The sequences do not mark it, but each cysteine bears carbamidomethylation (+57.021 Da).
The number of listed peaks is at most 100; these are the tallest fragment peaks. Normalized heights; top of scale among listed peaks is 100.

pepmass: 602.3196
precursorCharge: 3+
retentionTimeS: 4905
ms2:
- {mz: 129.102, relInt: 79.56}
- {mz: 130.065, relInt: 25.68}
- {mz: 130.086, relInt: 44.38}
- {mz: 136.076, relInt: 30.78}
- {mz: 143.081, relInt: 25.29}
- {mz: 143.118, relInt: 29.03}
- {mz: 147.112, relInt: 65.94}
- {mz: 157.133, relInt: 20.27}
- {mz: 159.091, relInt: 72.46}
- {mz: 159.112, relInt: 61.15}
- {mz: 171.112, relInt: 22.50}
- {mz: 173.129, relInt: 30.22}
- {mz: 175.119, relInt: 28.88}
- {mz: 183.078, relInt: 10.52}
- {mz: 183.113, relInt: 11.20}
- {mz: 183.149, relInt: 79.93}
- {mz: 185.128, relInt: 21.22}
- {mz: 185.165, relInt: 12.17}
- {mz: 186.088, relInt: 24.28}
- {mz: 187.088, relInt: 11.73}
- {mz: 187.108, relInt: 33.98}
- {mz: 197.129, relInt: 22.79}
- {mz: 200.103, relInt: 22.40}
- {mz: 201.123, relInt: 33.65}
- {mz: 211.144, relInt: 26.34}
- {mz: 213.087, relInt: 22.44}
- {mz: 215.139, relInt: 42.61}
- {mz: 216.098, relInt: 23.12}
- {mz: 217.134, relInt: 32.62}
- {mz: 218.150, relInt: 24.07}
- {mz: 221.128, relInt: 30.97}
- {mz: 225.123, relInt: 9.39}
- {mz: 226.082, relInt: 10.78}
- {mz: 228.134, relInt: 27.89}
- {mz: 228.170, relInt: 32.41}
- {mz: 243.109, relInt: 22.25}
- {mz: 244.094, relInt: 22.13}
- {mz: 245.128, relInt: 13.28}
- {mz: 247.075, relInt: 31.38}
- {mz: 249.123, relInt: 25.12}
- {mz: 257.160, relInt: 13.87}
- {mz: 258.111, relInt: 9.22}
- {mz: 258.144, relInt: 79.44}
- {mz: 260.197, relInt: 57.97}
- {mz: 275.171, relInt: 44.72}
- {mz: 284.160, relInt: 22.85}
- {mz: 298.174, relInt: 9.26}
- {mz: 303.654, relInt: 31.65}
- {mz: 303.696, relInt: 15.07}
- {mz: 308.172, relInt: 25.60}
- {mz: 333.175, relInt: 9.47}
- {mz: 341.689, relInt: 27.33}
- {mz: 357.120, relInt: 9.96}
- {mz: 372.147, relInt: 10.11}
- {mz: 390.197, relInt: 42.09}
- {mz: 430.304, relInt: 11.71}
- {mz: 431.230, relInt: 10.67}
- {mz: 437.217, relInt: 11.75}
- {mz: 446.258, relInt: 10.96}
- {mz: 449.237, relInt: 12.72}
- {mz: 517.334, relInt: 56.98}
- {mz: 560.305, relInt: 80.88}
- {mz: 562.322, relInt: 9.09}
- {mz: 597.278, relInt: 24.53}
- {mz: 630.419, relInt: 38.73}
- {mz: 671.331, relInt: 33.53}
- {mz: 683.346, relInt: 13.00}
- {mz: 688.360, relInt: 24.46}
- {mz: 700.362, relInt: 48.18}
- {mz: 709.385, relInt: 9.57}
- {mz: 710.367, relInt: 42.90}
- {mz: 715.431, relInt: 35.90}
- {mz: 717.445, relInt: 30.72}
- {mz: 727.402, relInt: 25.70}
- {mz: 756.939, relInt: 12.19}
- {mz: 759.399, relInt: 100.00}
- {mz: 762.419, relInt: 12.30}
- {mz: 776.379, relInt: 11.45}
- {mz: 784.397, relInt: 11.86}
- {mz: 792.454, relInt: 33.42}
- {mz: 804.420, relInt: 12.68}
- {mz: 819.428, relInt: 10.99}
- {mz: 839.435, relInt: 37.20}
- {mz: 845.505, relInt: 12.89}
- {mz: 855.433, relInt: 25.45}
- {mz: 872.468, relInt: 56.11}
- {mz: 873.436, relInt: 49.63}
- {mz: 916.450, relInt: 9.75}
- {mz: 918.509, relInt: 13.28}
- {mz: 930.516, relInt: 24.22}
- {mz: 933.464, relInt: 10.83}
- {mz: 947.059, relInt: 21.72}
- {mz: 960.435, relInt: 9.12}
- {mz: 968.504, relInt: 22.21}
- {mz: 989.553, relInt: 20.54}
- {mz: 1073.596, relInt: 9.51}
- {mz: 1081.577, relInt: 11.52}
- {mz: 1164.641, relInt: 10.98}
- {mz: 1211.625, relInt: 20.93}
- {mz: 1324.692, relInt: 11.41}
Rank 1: LSTFLNQEIAQGIDQK (firm, 99%)
Mods: none
Cleavages seen: 11 of 15
From protein: TetR/AcrR family transcriptional regulator (IGS65_001550, A0AAX1K349)
Species: Streptococcus mutans
Neutral mass: 1803.937 Da
Order taken from the database: L1-S2, T3-F4, N6-Q7, G12-I13
Matched peaks: y1 (147.112), y2 (275.171), y3 (390.197), y5 (560.305), y6 (688.360), y7 (759.399), y8 (872.468), b2 (201.123), b4 (449.237), b5 (562.322), b7 (804.420), b8 (933.464), y1-H2O (129.102), y1-NH3 (130.086), y2-H2O (257.160), y2-NH3 (258.144), y3-NH3²⁺ (187.088), y6-NH3 (671.331), b2-H2O (183.113), b3-H2O (284.160), b4-H2O (431.230), b8-NH3 (916.450), a2 (173.129)
Further peaks fit a co-eluting peptide: MDLQSSLAVLK (2+), giving b2 (247.075), y2 (260.197), y4 (430.304), y6 (630.419), y7 (717.445), y8 (845.505)

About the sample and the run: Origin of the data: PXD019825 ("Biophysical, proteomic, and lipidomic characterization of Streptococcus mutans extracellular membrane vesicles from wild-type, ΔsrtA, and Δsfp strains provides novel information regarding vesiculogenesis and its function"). The sample was taken from Streptococcus mutans serotype C. Sample details: material: cytoplasmic membrane; medium: Terleckyj defined medium; genotype: wild type. Proteins were subjected to digestion with trypsin. Note that the instrument was Q Exactive HF.